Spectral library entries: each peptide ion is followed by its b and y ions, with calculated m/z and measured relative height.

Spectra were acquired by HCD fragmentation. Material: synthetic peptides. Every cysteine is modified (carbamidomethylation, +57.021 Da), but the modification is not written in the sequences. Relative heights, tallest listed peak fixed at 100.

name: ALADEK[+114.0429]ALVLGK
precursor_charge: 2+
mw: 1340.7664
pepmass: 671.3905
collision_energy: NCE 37
mz_values: [147.113,185.128,204.134,256.166,317.218,371.193,416.287,421.777,486.298,500.235,529.371,543.811,579.330,600.408,635.872,742.373,813.410,842.546,926.494,971.588,1025.563,1086.615,1157.652]
intensity_values: [22,88,100,10,79,6,36,2,1,4,25,2,3,41,1,19,7,14,6,10,3,12,15]
ion: ["y1","b2","y2","b3","y3","b4","y4","y7++","y8++","b5","y5","y9++","y10++","y6","y11++","b6","b7","y7","b8","y8","b9","y9","y10"]

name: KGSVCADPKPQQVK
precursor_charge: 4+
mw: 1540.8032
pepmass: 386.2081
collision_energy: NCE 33
mz_values: [147.113,186.124,246.181,266.631,273.156,300.179,364.227,372.224,374.240,412.753,470.267,502.298,505.785,532.255,585.800,599.351,603.292,727.446,824.499]
intensity_values: [11,9,3,3,8,5,8,34,8,39,1,3,2,9,1,100,3,7,6]
ion: ["y1","b2","y2","b5++","b3","y5++","y6++","b4","y3","y7++","y8++","y4","y9++","b5","y10++","y5","b6","y6","y7"]

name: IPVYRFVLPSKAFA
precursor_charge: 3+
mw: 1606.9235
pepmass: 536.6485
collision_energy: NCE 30
mz_values: [211.144,237.123,308.160,310.674,367.216,388.726,436.255,438.261,494.803,523.287,568.335,620.340,649.866,686.411,699.401,733.424,747.927,875.514,988.598]
intensity_values: [15,17,4,44,8,6,8,62,4,10,2,98,48,4,58,12,100,54,4]
ion: ["b2","y2","y3","y6++","y7++","b6++","y4","b7++","b8++","y5","y10++","y6","y11++","b12++","y12++","y7","y13++","b7","b8"]

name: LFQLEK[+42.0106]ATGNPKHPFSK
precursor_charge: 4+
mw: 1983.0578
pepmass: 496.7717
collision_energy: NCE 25
mz_values: [147.113,234.145,239.637,261.160,371.533,389.218,395.212,401.229,420.740,451.914,477.761,478.266,487.271,494.928,502.302,506.272,532.623,556.796,575.309,584.314,592.315,613.325,615.325,624.332,631.345,677.367,741.889,798.431,801.451,802.433,840.473]
intensity_values: [4,3,6,22,7,27,5,9,8,20,3,14,5,12,10,22,24,67,19,2,100,4,5,15,15,33,12,19,7,3,5]
ion: ["y1","y2","y4++","b2","y10+++","b3","y11+++","b6++","y7++","y12+++","y8++","y4","b8++","y13+++","b4","y9++","y14+++","y10++","y15+++","b15+++","y11++","b16+++","y5","y16+++","b5","y12++","y13++","y14++","b6","b14++","y7"]

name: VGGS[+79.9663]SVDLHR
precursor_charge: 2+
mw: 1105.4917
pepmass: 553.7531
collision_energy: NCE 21
mz_values: [157.097,175.119,214.119,312.178,363.698,381.117,425.262,447.197,468.149,475.708,504.219,540.289,567.217,639.357,682.244,726.389,893.388,932.387,950.409,1007.431]
intensity_values: [8,27,6,30,2,11,37,12,4,30,100,55,6,18,18,25,4,14,5,9]
ion: ["b2","y1","b3","y2","y6++","b4","y3","y7++","b5","y8++","y9++","y4","b6","y5","b7","y6","y7","b9","y8","y9"]

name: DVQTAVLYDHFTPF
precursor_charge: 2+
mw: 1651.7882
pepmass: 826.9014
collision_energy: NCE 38
mz_values: [166.086,215.103,263.139,343.161,364.187,444.209,515.246,614.314,648.314,727.398,763.341,926.404,1039.488,1142.548,1289.616]
intensity_values: [3,20,100,16,6,10,10,10,10,3,1,1,2,4,2]
ion: ["y1","b2","y2","b3","y3","b4","b5","b6","y5","b7","y6","y7","y8","b10","b11"]

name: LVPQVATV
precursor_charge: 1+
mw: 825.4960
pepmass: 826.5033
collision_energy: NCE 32
mz_values: [213.160,219.134,389.239,438.271,517.298,537.340,608.377,614.351,709.424]
intensity_values: [5,10,5,15,5,8,5,100,3]
ion: ["b2","y2","y4","b4","y5","b5","b6","y6","b7"]

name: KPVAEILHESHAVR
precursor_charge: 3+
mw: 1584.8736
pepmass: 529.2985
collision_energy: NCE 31
mz_values: [175.119,226.155,241.645,274.187,285.161,325.223,345.224,349.683,418.212,474.754,482.283,509.290,525.303,531.296,569.315,595.817,621.336,631.336,638.387,656.854,680.870,698.358,706.388,729.397,751.471,835.417,948.501,1061.585,1190.628,1261.665]
intensity_values: [14,6,2,2,3,2,5,2,17,7,9,5,3,9,26,7,2,35,5,3,33,29,1,100,11,25,12,5,3,4]
ion: ["y1","b2","y4++","y2","y5++","b3","y3","y6++","y7++","y8++","y4","b9++","b5","y9++","y5","y10++","b11++","y11++","b6","b12++","y12++","y6","b13++","y13++","b7","y7","y8","y9","y10","y11"]

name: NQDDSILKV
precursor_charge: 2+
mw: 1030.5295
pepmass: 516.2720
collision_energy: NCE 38
mz_values: [118.086,243.109,246.181,358.136,359.265,472.349,473.163,559.381,560.195,674.408,789.435,917.494]
intensity_values: [12,20,100,3,33,9,3,12,3,13,16,2]
ion: ["y1","b2","y2","b3","y3","y4","b4","y5","b5","y6","y7","y8"]

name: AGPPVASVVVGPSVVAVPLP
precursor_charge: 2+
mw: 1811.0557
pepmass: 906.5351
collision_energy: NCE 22
mz_values: [116.071,229.155,326.207,422.240,425.276,493.277,496.313,580.309,595.381,679.377,778.446,877.514,878.535,934.536,935.556,1034.625,1133.693,1217.689,1316.757,1387.794,1486.863]
intensity_values: [7,5,100,4,6,4,2,1,1,8,14,34,11,6,19,4,2,4,5,7,48]
ion: ["y1","y2","y3","b5","y4","b6","y5","b7","y6","b8","b9","b10","y9","b11","y10","y11","y12","b14","b15","b16","b17"]

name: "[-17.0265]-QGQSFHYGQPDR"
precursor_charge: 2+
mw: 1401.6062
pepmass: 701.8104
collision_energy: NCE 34
mz_values: [169.061,175.119,290.146,297.119,384.151,387.199,436.704,510.238,515.257,531.220,553.754,572.279,668.279,735.342,831.342,872.401,888.363,1016.422,1019.469,1106.501,1228.502]
intensity_values: [4,54,3,44,29,51,42,7,8,2,5,89,42,100,11,52,7,11,11,7,3]
ion: ["b2","y1","y2","b3","b4","y3","y7++","y8++","y4","b5","y9++","y5","b6","y6","b7","y7","b8","b9","y8","y9","b11"]

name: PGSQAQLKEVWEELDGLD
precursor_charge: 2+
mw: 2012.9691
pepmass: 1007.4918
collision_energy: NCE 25
mz_values: [155.081,242.114,370.172,419.177,441.209,532.261,569.268,661.304,677.344,682.352,741.865,790.346,798.407,810.447,855.920,884.431,930.455,939.489,940.973,976.426,1038.558,1224.637,1332.632,1353.680,1445.716,1482.722,1595.806]
intensity_values: [4,6,10,5,19,21,22,14,9,37,23,12,37,18,100,65,3,16,51,23,47,23,8,16,5,13,8]
ion: ["b2","b3","b4","y4","b5","y5","b6","y6","b12++","b7","b13++","y7","b14++","b8","b15++","b16++","y16++","b9","b17++","y8","b10","b11","y11","b12","y12","b13","b14"]

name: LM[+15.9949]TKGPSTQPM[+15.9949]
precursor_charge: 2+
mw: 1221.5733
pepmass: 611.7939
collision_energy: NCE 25
mz_values: [166.053,261.127,263.106,362.174,391.165,480.745,490.269,529.271,547.291,731.376,733.319,832.423,861.413,960.482,962.461,1057.535]
intensity_values: [11,6,100,1,2,2,1,4,2,2,2,4,1,51,8,5]
ion: ["y1","b2","y2","b3","y3","b9++","b4","b10++","b5","b7","y7","b8","y8","b9","y9","b10"]

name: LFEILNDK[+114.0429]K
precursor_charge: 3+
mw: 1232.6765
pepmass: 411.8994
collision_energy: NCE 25
mz_values: [147.113,195.129,252.642,261.160,309.664,366.206,389.251,390.202,422.748,487.269,503.286,504.278,560.803,616.370,618.321,731.405,844.489,973.531]
intensity_values: [7,3,1,58,4,19,42,84,14,9,34,52,23,4,100,84,31,4]
ion: ["y1","y2++","y3++","b2","y4++","y5++","y2","b3","y6++","y7++","b4","y3","y8++","b5","y4","y5","y6","y7"]